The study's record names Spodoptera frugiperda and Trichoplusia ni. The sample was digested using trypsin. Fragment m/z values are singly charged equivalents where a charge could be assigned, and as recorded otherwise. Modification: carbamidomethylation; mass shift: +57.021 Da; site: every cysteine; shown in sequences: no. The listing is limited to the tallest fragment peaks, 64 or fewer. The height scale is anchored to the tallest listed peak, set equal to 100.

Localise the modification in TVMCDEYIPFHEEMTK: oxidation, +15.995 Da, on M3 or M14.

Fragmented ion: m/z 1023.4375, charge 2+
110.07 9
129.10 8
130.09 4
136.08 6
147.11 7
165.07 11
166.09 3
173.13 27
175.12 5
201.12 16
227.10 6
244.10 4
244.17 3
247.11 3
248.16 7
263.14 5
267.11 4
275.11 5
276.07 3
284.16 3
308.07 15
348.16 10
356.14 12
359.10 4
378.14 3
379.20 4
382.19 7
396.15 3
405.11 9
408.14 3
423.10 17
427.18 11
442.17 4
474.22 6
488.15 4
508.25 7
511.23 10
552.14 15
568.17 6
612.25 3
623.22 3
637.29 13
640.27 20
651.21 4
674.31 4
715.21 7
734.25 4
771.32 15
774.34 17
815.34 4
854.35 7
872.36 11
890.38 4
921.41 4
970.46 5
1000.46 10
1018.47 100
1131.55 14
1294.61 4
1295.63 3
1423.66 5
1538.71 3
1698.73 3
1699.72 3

The site that agrees with y_6 at 774.34, y_8 at 1018.47 and y_9 at 1131.55 is M3 and not M14. The modification resides on M3; written in full, TVM[Oxidation]CDEYIPFHEEMTK.

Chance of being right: 0.99
Annotated peaks:
mz,ion
110.07,H immonium
129.10,y_1-H2O
130.09,y_1-NH3
136.08,Y immonium
147.11,y_1
173.13,a_2
201.12,b_2
247.11,int(VM[Oxidation])
248.16,y_2
267.11,int(HE)
276.07,int(CD)
284.16,b_3-CH4SO
308.07,int(M[Oxidation]C)
348.16,b_3
378.14,int(HEE-H2O)
379.20,y_3
382.19,int(PFH)
396.15,int(HEE)
405.11,int(CDE)
408.14,int(DEY)
423.10,int(M[Oxidation]CD)
511.23,int(PFHE)
552.14,int(M[Oxidation]CDE)
568.17,int(CDEY)
623.22,b_5
637.29,y_5
640.27,int(PFHEE)
734.25,b_6-H2O
771.32,int(PFHEEM)
774.34,y_6
921.41,y_7
1000.46,y_8-H2O
1018.47,y_8
1131.55,y_9
1294.61,y_10
1423.66,y_11